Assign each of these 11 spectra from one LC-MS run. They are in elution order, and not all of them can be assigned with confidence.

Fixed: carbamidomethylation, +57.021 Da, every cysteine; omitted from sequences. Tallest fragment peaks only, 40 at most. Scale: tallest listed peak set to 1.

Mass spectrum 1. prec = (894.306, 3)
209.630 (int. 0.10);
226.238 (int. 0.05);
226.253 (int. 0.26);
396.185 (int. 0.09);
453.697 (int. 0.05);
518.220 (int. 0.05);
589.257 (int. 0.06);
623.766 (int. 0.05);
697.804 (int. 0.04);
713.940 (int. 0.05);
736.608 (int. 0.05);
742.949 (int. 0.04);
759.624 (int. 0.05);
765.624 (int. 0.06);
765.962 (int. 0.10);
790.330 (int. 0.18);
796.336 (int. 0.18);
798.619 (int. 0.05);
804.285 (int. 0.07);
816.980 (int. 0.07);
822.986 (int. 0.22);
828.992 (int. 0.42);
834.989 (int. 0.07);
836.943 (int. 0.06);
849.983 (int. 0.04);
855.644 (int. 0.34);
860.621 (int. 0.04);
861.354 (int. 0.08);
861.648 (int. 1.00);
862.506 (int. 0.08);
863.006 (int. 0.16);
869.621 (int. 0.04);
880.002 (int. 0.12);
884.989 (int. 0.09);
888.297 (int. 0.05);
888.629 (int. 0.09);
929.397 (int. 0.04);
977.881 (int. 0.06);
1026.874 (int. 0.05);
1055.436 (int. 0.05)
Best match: T[Phospho]ASSSDHES[Phospho]QFS[Phospho]AAEDEEDSRR
Chance of being right: 25%
Next best: TASS[Phospho]SDHES[Phospho]QFS[Phospho]AAEDEEDSRR (confidence 25%); TAS[Phospho]SSDHES[Phospho]QFS[Phospho]AAEDEEDSRR (confidence 20%); TASSS[Phospho]DHES[Phospho]QFS[Phospho]AAEDEEDSRR (confidence 20%)
Neutral mass: 2679.896 Da
Identified fragments, assuming the first:
y3^2+ 209.63
y6^2+ 396.19
y7^2+ 453.70
y8^2+ 518.22
y10^2+ 589.26
y16^2+ 1026.87
y11-H3PO4^2+ 623.77
y16-H3PO4^2+ 977.88
precursor-H3PO4^3+ 861.65
precursor-H2O^3+ 888.30
precursor-NH3^3+ 888.63

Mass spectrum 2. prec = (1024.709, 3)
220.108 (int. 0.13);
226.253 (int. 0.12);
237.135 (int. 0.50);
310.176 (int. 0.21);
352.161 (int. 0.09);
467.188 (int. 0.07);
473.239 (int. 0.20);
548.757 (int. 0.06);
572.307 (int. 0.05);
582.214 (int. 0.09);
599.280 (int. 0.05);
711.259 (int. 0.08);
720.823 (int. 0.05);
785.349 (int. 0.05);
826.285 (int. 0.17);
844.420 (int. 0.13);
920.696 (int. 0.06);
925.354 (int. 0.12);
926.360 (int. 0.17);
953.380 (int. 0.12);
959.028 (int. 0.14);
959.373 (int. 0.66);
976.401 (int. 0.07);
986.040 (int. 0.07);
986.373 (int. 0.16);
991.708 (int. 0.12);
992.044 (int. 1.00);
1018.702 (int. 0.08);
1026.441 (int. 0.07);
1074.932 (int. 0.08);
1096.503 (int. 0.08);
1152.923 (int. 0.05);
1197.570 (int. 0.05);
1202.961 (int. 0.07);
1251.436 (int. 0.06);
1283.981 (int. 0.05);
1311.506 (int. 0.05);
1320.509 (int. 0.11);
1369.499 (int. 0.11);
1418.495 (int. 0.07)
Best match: VHDDDEDVSS[Phospho]EDENET[Phospho]HNSNAVYYK picked at isotope +1
Chance of being right: 25%
Next best: VHDDDEDVS[Phospho]SEDENET[Phospho]HNSNAVYYK picked at isotope +1 (confidence 25%); VHDDDEDVS[Phospho]S[Phospho]EDENETHNSNAVYYK picked at isotope +1 (confidence 20%); VHDDDEDVS[Phospho]SEDENETHN[Deamidated]S[Phospho]NAVYYK (confidence 5%)
Neutral mass: 3071.105 Da (M+1 peak)
Identified fragments, assuming the first:
y2 310.18
y3 473.24
y4 572.31
y7 844.42
b2 237.14
b3 352.16
b4 467.19
b5 582.21
b6 711.26
b7 826.29
b8 925.35
precursor-H3PO4^3+ 991.71
precursor-NH3^3+ 1018.70
b8 M+1 926.36
precursor-H3PO4^3+ M+1 992.04

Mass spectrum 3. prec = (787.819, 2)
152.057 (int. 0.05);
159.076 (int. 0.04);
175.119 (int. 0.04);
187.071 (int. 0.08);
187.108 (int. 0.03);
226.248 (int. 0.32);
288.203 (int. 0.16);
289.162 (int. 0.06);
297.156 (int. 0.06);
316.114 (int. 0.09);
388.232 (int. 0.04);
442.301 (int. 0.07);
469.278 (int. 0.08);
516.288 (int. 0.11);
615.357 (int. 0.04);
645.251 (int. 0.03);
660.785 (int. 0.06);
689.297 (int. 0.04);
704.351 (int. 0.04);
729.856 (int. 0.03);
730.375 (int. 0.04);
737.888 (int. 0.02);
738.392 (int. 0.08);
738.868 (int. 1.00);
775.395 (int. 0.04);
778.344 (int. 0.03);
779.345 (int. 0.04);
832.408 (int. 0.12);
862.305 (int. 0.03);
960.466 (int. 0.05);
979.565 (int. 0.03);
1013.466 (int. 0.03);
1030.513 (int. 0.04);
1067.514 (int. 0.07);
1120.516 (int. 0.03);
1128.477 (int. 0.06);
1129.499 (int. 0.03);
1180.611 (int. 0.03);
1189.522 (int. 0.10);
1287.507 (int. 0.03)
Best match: VGMS[Phospho]CQGCVGAVNR
Chance of being right: 99%
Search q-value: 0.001
Neutral mass: 1573.623 Da
Identified fragments:
y1 175.12
y2 289.16
y3 388.23
y5 516.29
y6 615.36
y7 775.40
y8 832.41
y9 960.47
y11 1287.51
y11-H3PO4 1189.52
y12-H3PO4^2+ 660.79
y13-H3PO4^2+ 689.30
b6-H3PO4 645.25
b8-H3PO4 862.31

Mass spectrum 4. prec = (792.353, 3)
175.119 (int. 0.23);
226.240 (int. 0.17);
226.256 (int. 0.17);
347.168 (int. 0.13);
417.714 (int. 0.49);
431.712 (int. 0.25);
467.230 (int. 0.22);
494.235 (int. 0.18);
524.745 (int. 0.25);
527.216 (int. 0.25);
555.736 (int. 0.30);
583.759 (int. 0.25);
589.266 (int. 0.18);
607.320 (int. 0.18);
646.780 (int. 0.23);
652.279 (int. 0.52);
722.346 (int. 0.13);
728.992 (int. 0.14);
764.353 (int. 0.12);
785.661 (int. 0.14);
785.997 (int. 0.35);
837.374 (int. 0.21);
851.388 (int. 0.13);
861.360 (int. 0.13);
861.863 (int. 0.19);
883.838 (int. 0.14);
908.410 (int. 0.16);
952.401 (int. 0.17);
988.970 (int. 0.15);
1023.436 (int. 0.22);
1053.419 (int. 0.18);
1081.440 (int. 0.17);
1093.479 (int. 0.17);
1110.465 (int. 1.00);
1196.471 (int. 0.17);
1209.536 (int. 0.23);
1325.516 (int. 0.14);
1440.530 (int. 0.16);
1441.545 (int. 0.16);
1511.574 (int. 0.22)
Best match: VQS[Phospho]TDSVQQLVSN[Deamidated]GSSTEQSGR
Chance of being right: 80%
Neutral mass: 2374.037 Da
Identified fragments:
y1 175.12
y7 764.35
y8 851.39
y9 908.41
y10 1023.44
y11 1110.47
y11^2+ 555.74
y12 1209.54
b9 1053.42

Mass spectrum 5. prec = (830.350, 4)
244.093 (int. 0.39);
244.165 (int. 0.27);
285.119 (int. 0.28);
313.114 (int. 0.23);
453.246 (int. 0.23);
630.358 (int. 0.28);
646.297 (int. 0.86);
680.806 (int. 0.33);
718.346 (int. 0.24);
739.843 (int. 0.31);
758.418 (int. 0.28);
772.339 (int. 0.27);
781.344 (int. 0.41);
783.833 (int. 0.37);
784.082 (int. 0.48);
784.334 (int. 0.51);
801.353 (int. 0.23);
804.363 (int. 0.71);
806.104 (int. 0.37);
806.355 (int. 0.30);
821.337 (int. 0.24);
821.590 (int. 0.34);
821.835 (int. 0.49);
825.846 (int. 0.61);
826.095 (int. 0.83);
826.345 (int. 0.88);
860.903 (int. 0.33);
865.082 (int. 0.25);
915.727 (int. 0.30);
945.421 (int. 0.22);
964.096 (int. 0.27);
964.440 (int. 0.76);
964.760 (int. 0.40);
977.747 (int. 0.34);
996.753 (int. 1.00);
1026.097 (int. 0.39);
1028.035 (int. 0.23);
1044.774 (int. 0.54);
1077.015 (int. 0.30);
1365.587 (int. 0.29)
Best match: ADGS[Phospho]GGENQERSSDQIELDDDDFQETRPK
Chance of being right: 35%
Next best: ADGSGGENQERSS[Phospho]DQIELDDDDFQETRPK (confidence 25%); ADGSGGENQERS[Phospho]SDQIELDDDDFQETRPK (confidence 25%)
Protein match: Sister-chromatid cohesion protein 3 (SCC3, O82265)
Neutral mass: 3317.371 Da
Identified fragments, assuming the first:
y2 244.17
y5 630.36
y6 758.42
y7^2+ 453.25
y11 1365.59
y12^2+ 739.84
y13^2+ 804.36
y14^2+ 860.90
y27^3+ 1044.77
y27^4+ 783.83
b3 244.09
b4-H3PO4 313.11
precursor-H2O^4+ 825.85
precursor-NH3^4+ 826.10
y27^4+ M+1 784.08
y27^4+ M+2 784.33
precursor-NH3^4+ M+1 826.35

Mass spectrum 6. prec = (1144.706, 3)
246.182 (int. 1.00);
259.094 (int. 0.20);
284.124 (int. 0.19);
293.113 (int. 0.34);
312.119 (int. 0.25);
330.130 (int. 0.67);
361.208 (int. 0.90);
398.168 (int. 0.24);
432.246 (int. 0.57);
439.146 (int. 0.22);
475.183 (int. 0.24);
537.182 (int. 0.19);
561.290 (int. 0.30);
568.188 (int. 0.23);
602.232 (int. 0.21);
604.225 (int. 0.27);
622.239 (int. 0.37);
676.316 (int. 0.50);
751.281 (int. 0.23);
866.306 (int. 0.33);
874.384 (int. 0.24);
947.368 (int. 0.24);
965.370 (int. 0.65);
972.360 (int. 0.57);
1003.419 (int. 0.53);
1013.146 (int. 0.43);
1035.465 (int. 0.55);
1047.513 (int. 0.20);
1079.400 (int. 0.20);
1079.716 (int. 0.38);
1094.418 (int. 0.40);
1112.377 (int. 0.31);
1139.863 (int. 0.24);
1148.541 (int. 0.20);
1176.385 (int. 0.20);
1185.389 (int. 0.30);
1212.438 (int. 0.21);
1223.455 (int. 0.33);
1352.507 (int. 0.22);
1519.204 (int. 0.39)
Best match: EAEYEEDVEEES[Phospho]EEES[Phospho]EEES[Phospho]EDEADVK
Chance of being right: 85%
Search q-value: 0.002
Protein match: 28 kDa heat/acid-stable phosphoprotein-like protein (MUSE7, Q9FNM0)
Neutral mass: 3431.096 Da
Identified fragments:
y2 246.18
y3 361.21
y4 432.25
y5 561.29
y6 676.32
y8 972.36
b3 330.13
b5 622.24
b6 751.28
b7 866.31
b8 965.37
b9 1094.42
b10 1223.46
b11 1352.51
y8-H3PO4 874.38
y9-H3PO4 1003.42
y10-H2O 1212.44
y19-H3PO4^2+ 1185.39
b3-H2O 312.12
b4-H2O 475.18
b5-H2O 604.23
b8-H2O 947.37
int EE 259.09
int EY 293.11
int YEED 537.18

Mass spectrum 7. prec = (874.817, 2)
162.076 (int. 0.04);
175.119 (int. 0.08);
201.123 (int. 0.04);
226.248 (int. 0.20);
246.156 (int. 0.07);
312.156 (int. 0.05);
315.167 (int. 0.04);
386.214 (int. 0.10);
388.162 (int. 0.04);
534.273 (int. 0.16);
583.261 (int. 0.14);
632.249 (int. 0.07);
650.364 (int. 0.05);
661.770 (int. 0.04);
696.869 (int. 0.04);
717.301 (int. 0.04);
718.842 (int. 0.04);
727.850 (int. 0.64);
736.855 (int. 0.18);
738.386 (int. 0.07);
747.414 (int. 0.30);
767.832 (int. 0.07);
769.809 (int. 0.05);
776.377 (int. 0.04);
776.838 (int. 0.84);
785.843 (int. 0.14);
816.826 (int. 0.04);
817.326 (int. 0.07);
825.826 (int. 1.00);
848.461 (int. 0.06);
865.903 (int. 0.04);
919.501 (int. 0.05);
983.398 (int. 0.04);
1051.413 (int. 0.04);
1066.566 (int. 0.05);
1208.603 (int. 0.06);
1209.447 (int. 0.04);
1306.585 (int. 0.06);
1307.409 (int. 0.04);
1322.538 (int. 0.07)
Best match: FGNS[Phospho]PPRFS[Phospho]DAS[Phospho]AR
Chance of being right: 85%
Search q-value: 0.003
Neutral mass: 1747.619 Da
Identified fragments:
y1 175.12
y2 246.16
y10^2+ 632.25
b8 983.40
y4-H3PO4 386.21
y10-H3PO4^2+ 583.26
b4-H3PO4 388.16
precursor-H3PO4^2+ 825.83

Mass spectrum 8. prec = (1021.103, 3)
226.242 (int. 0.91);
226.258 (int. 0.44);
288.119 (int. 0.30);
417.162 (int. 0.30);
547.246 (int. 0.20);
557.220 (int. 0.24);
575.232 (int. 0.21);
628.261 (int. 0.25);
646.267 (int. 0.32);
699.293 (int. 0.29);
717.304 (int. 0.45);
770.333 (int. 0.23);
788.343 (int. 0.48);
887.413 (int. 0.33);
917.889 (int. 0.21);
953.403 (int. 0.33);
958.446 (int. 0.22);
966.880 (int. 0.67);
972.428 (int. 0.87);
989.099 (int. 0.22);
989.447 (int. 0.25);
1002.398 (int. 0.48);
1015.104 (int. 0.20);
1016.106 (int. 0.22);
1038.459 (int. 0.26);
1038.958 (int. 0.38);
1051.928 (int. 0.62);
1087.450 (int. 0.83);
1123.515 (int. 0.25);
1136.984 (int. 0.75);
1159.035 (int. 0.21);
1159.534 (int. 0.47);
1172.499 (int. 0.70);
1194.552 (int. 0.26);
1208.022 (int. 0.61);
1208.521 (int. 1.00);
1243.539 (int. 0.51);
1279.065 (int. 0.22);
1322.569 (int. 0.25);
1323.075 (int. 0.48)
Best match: SAEESAAAAVAVAGDASESAAS[Phospho]ESGEKADEGR picked at isotope +1
Chance of being right: 35%
Next best: SAEESAAAAVAVAGDASESAASES[Phospho]GEKADEGR picked at isotope +1 (confidence 35%); SAEESAAAAVAVAGDASES[Phospho]AASESGEKADEGR picked at isotope +1 (confidence 15%); SAEESAAAAVAVAGDAS[Phospho]ESAASESGEKADEGR picked at isotope +1 (confidence 10%)
Neutral mass: 3060.287 Da (M+1 peak)
Identified fragments, assuming the first:
y5 547.25
y19^2+ 966.88
y20^2+ 1002.40
y21^2+ 1051.93
y22^2+ 1087.45
y23^2+ 1136.98
y24^2+ 1172.50
y25^2+ 1208.02
y26^2+ 1243.54
y27^2+ 1279.07
y28^2+ 1322.57
b3 288.12
b4 417.16
b6 575.23
b7 646.27
b8 717.30
b9 788.34
b10 887.41
b11 958.45
y19-H3PO4^2+ 917.89
y20-H3PO4^2+ 953.40
y22-H3PO4^2+ 1038.46
y24-H3PO4^2+ 1123.52
y25-H3PO4^2+ 1159.04
y26-H3PO4^2+ 1194.55
b6-H2O 557.22
b7-H2O 628.26
b8-H2O 699.29
b9-H2O 770.33
precursor-NH3^3+ 1015.10
y22-H3PO4^2+ M+1 1038.96
y25-H3PO4^2+ M+1 1159.53
y25^2+ M+1 1208.52
y28^2+ M+1 1323.08

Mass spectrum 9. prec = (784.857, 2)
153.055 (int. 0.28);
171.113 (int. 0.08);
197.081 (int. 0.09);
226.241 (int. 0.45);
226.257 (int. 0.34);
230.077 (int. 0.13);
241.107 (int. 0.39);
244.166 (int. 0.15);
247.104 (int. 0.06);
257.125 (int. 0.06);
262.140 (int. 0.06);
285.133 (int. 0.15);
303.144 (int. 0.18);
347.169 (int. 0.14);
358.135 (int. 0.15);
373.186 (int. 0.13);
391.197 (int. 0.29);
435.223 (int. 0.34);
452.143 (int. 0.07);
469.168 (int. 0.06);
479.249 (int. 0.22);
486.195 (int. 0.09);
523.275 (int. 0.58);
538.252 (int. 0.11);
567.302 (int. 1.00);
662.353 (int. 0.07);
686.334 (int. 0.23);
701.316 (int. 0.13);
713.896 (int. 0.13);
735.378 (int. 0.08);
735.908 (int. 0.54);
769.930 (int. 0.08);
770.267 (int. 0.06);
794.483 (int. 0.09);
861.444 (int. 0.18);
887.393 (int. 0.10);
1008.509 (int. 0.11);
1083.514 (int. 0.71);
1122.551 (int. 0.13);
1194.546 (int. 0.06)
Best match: NN[Deamidated]QQPVWYFEDK
Chance of being right: 70%
Next best: N[Deamidated]NQQPVWYFEDK (confidence 25%)
Neutral mass: 1567.699 Da
Identified fragments, assuming the first:
y2 262.14
y4 538.25
y5 701.32
y6 887.39
y8 1083.51
b2 230.08
b3 358.14
b4 486.20
y9-NH3 1194.55
b4-NH3 469.17

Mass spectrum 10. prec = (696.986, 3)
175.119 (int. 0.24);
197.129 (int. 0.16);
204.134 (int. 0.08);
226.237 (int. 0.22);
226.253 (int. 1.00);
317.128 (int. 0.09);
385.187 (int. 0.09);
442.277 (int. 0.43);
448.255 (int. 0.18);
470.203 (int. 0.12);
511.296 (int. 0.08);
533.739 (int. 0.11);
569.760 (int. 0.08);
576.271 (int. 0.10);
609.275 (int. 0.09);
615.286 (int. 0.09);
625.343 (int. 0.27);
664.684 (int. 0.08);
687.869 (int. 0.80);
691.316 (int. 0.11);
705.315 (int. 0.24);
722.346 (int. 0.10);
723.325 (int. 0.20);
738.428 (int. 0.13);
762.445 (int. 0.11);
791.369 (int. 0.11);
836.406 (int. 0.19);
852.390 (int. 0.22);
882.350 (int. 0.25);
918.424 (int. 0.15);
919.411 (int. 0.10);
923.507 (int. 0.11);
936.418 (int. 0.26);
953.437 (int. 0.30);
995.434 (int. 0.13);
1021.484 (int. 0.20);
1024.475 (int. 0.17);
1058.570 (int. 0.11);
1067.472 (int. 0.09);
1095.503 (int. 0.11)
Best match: QPGFGYGTQMGQLNS[Phospho]PGIR picked at isotope +1
Chance of being right: 90%
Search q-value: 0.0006
Neutral mass: 2087.936 Da (M+1 peak)
Identified fragments:
y1 175.12
y4 442.28
y5 609.28
y6 723.33
y7 836.41
y9 1021.48
y12^2+ 691.32
b9 936.42
b10 1067.47
y5-H3PO4 511.30
y6-H3PO4 625.34
y6-H2O 705.32
y7-H3PO4 738.43
y9-H3PO4 923.51
b5-NH3 470.20
b9-H2O 918.42
b9-NH3 919.41
int QMG 317.13

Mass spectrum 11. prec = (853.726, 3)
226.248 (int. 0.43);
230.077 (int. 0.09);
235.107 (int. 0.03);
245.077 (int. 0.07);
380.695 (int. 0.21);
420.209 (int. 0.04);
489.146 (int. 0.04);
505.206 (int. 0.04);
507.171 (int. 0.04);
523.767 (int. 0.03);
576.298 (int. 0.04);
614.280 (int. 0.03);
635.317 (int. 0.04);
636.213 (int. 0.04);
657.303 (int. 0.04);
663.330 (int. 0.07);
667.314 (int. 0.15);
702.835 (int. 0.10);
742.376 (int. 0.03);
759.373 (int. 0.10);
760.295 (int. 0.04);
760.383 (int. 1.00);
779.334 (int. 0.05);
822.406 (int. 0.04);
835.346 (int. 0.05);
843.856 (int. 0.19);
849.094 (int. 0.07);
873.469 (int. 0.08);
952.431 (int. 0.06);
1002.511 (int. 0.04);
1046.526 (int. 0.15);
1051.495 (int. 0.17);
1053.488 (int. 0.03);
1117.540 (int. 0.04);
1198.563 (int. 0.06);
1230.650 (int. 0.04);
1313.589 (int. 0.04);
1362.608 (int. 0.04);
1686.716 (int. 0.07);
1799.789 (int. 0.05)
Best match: N[Deamidated]NAGFPHNVVFDEDEIPSGVDASK
Chance of being right: 75%
Next best: NN[Deamidated]AGFPHNVVFDEDEIPSGVDASK (confidence 25%)
Neutral mass: 2558.156 Da
Identified fragments, assuming the first:
y4 420.21
y6 576.30
y7 663.33
y8 760.38
y8^2+ 380.70
y9 873.47
y10 1002.51
y11 1117.54
b2 230.08
b5 505.21
b9 952.43
b10 1051.50
b11 1198.56
b12 1313.59
b12^2+ 657.30
b14^2+ 779.33
b15 1686.72
b15^2+ 843.86
b16 1799.79
y8-H2O 742.38
b8-H2O 835.35
int DE 245.08
int DEDE 489.15
int FDED 507.17

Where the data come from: The sample material stems from Arabidopsis thaliana. Sample details: strain: Col-0; genotype: wild type; material: root; treatment: abscisic acid (ABA); dose: 50 µM; time: 0 min; extract: phosphopeptide enrichment (HAMMOC). Digestion enzyme: trypsin. Spectra from Q Exactive, fragmentation method HCD.